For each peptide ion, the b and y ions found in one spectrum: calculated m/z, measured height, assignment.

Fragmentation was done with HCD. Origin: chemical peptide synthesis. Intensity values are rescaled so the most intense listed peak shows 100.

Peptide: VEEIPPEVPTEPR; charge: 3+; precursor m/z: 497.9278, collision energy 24
175.119	1	y1
229.118	25	b2
272.172	16	y2
300.161	8	y5 2+
349.695	1	y6 2+
358.161	28	b3
462.743	3	y8 2+
471.245	14	b4
502.262	100	y4
511.269	52	y9 2+
568.298	7	b5
599.315	32	y5
665.350	4	b6
698.383	3	y6
794.393	37	b7
827.426	1	y7
893.461	12	b8
924.479	2	y8
1021.531	2	y9

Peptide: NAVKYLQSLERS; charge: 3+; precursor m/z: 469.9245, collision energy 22
106.050	4	y1
186.087	19	b2
252.642	3	y4 2+
262.151	2	y2
285.156	6	b3
296.158	6	y5 2+
345.203	1	b6 2+
360.188	5	y6 2+
391.194	19	y3
409.232	6	b7 2+
413.251	1	b4
416.730	2	y7 2+
452.748	2	b8 2+
498.261	2	y8 2+
504.278	15	y4
562.309	27	y9 2+
576.314	3	b5
591.310	65	y5
611.843	100	y10 2+
647.362	25	y11 2+
651.862	1	b11 2+
689.398	7	b6
719.368	16	y6
817.457	2	b7
832.452	6	y7
904.489	1	b8
995.516	5	y8

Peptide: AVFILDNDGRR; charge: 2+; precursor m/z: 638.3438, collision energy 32
171.113	36	b2
175.119	56	y1
309.159	88	y5 2+
318.181	100	b3
366.673	8	y6 2+
388.242	49	y3
423.215	9	y7 2+
431.265	36	b4
479.757	16	y8 2+
544.349	9	b5
553.291	84	y9 2+
602.825	14	y10 2+
617.311	36	y5
659.376	13	b6
732.338	6	y6
845.422	14	y7
888.446	5	b8
1101.569	15	b10

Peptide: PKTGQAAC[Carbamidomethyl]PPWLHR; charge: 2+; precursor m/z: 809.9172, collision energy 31
175.119	27	y1
226.155	53	b2
312.178	17	y2
327.203	15	b3
425.262	14	y3
512.283	11	b5
583.320	17	b6
611.341	2	y4
654.357	20	b7
697.343	17	y12 2+
708.394	8	y5
761.391	25	y13 2+
805.447	100	y6
814.388	35	b8
965.477	36	y7
1036.515	42	y8
1107.552	35	y9
1194.572	3	b11
1235.610	11	y10
1292.632	24	y11
1307.656	4	b12
1393.679	33	y12
1444.715	4	b13

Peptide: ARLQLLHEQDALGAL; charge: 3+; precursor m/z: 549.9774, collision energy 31
132.102	52	y1
203.139	12	y2
228.146	1	b2
260.160	3	y3
291.690	1	b5 2+
373.245	1	y4
416.761	3	b7 2+
469.288	2	b4
481.283	6	b8 2+
545.312	10	b9 2+
582.372	3	b5
602.825	77	b10 2+
638.344	100	b11 2+
694.886	21	b12 2+
710.893	1	y13 2+
723.397	82	b13 2+
758.915	13	b14 2+
832.515	6	b7
961.558	3	b8
1204.643	1	b10
1275.680	1	b11

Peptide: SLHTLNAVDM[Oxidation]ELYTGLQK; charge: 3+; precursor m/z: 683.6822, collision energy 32
147.113	26	y1
201.123	11	b2
275.171	16	y2
338.182	16	b3
355.198	9	y6 2+
369.201	6	b7 2+
388.255	6	y3
439.230	12	b4
445.277	26	y4
476.248	15	b9 2+
546.325	43	y5
549.766	7	b10 2+
549.779	7	y9 2+
552.314	12	b5
607.292	4	y10 2+
614.287	7	b11 2+
666.357	33	b6
709.388	100	y6
737.394	65	b7
822.472	38	y7
836.462	22	b8
856.432	4	y15 2+
951.489	53	b9
951.515	53	y8
1098.525	10	b10
1098.550	10	y9
1213.577	17	y10
1227.567	12	b11

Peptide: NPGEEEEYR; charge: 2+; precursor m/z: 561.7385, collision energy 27
175.119	3	y1
212.103	11	b2
269.124	2	b3
338.182	12	y2
363.159	1	y5 2+
398.167	4	b4
427.680	1	y6 2+
456.191	1	y7 2+
467.225	7	y3
504.717	100	y8 2+
527.210	2	b5
596.267	19	y4
656.252	1	b6
725.310	17	y5
785.295	2	b7
854.353	9	y6
911.374	24	y7
948.358	1	b8
1008.427	2	y8

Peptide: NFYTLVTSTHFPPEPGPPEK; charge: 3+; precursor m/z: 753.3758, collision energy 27
147.113	1	y1
262.119	31	b2
312.671	1	y6 2+
373.208	1	y3
425.182	21	b3
470.261	4	y4
474.245	10	y9 2+
526.230	5	b4
547.779	1	y10 2+
616.309	3	y11 2+
624.335	22	y6
639.314	2	b5
666.833	2	y12 2+
710.349	5	y13 2+
738.382	1	b6
753.375	4	b13 2+
753.378	4	y7
760.873	22	y14 2+
810.407	33	y15 2+
850.430	7	y8
866.949	26	y16 2+
917.473	61	y17 2+
947.483	46	y9
999.004	100	y18 2+
1072.539	2	y19 2+
1094.552	10	y10
1164.568	1	b10
1231.611	4	y11
1311.637	1	b11
1332.658	2	y12
1520.738	3	y14

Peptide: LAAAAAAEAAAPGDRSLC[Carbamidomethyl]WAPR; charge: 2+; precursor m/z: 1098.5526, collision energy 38
175.119	33	y1
185.128	61	b2
256.166	100	b3
272.172	41	y2
327.203	58	b4
343.209	17	y3
398.240	63	b5
469.277	57	b6
540.314	22	b7
657.822	36	y11 2+
669.357	33	b8
689.319	13	y5
693.341	18	y12 2+
728.859	8	y13 2+
740.394	28	b9
764.378	64	y14 2+
802.403	15	y6
811.431	8	b10
889.435	27	y7
899.936	16	y17 2+
935.455	13	y18 2+
1045.536	22	y8
1314.637	9	y11
1456.711	9	y13
1667.817	11	b18
1853.896	8	b19

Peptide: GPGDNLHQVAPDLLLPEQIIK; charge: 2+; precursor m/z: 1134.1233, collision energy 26
260.197	8	y2
373.281	4	y3
501.340	13	y4
554.257	3	b6
657.826	4	b13 2+
691.316	30	b7
714.367	7	b14 2+
727.435	100	y6
770.910	3	b15 2+
819.374	34	b8
840.519	20	y7
857.499	14	y15 2+
918.443	57	b9
947.987	19	b18 2+
953.603	4	y8
971.062	28	y17 2+
989.480	69	b10
1004.529	23	b19 2+
1057.086	19	y19 2+
1061.071	19	b20 2+
1066.687	18	y9
1105.613	10	y20 2+
1201.560	14	b12
1278.767	75	y11
1314.644	4	b13
1349.804	57	y12
1427.728	18	b14
1448.872	27	y13
1540.812	76	b15
1576.931	14	y14
1766.907	8	b17